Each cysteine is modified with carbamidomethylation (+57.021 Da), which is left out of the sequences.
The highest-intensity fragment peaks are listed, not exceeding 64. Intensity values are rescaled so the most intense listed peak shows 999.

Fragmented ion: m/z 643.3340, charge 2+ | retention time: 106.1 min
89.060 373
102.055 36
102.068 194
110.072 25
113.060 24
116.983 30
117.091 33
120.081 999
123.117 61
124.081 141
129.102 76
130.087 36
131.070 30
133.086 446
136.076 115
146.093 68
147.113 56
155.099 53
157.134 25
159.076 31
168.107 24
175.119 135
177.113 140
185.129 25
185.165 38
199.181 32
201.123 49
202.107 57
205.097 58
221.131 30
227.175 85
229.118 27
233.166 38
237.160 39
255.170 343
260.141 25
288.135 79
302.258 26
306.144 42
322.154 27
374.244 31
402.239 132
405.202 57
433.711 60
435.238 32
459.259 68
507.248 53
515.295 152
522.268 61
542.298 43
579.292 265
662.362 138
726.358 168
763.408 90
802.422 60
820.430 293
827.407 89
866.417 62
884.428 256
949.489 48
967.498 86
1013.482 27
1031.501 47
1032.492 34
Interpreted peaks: 175.119 y1, 322.154 y2, 435.238 y3, 522.268 y4, 579.292 y5, 726.358 y6, 827.407 y7, 884.428 y8, 1031.501 y9, 255.170 b2, 402.239 b3, 459.259 b4, 515.295 y5-CH4SO, 662.362 y6-CH4SO, 763.408 y7-CH4SO, 405.202 y7-H2O(2+), 820.430 y8-CH4SO, 866.417 y8-H2O, 433.711 y8-H2O(2+), 967.498 y9-CH4SO, 1013.482 y9-H2O, 507.248 y9-H2O(2+), 237.160 b2-H2O, 542.298 b5-H2O, 227.175 a2, 374.244 a3, 159.076 int GT, 201.123 int SL, 205.097 int FG, 288.135 int FGT-H2O, 306.144 int FGT, 120.081 F immonium
Sequences that fit:
1) (+27.99)-LLFGTFGSLM(+15.99)R [0.85]
Chemical formula: C59H92N14O16S
Theoretical neutral mass: 1284.6536 Da
Precursor mass error: -0.2 ppm
Bond coverage: 9 of 10
From protein: Geranylgeranyl diphosphate reductase, chloroplastic (GGR, D7FRX5)
Protein positions: 443-453
Observed mass: 1284.653 Da

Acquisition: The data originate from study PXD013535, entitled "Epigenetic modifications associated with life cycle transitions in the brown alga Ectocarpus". In terms of species, the sample is from Ectocarpus siliculosus. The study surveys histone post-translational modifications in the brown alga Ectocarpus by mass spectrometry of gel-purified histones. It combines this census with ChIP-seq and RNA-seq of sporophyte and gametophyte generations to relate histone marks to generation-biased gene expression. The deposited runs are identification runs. Recorded for this sample: strain: Ec32; material: histones from isolated nuclei; extract: acid-extracted histones, SDS-PAGE gel band, protease digest. Proteins were proteolysed with trypsin. The fragmentation method was HCD, and the measurements were made on Q Exactive HF-X.